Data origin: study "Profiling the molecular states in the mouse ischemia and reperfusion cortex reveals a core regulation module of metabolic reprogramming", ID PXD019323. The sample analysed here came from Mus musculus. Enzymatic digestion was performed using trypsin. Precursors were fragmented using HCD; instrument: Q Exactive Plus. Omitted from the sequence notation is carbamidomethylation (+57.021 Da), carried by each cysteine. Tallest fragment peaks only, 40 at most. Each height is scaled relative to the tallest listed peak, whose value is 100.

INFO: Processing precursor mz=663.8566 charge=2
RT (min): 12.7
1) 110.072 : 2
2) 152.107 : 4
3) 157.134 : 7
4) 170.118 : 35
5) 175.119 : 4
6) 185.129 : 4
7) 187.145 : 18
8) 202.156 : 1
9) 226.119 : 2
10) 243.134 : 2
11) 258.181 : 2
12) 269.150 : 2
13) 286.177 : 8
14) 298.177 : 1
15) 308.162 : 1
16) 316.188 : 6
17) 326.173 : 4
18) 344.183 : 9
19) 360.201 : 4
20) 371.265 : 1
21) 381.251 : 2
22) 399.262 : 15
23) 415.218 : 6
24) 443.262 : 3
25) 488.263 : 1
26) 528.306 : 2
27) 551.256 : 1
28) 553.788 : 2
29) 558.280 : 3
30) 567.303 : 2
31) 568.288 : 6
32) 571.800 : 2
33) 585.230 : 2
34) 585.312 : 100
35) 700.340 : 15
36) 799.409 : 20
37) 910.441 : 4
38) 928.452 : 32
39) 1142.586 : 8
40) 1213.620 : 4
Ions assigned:
175.119,y1 +R
360.201,y3 +GQ
488.263,y4 +Q
585.312,y5 +P
700.340,y6 +D
799.409,y7 +V
928.452,y8 +E
1142.586,y9 +K(hib)
571.800,y9++
1213.620,y10 +A
185.129,b2 +IA
399.262,b3 +K(hib)
528.306,b4 +E
568.288,y5-NH3
910.441,y8-H2O
381.251,b3-H2O
157.134,a2
371.265,a3
226.119,PQ internal
258.181,AK(hib)-CO internal
286.177,AK(hib) internal
316.188,K(hib)E-CO internal
326.173,K(hib)E-H2O internal
344.183,K(hib)E internal
415.218,AK(hib)E internal
558.280,K(hib)EVD internal
Proposed sequence: IAK(hib)EVDPQGQR (90%)
Mods: hydroxyisobutyrylation on K3 | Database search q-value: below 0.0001 | Protein: Dynamin-1 (Dnm1, P39053) | Precursor neutral mass: 1325.699 Da | Residues whose order the peaks leave open: G9-Q10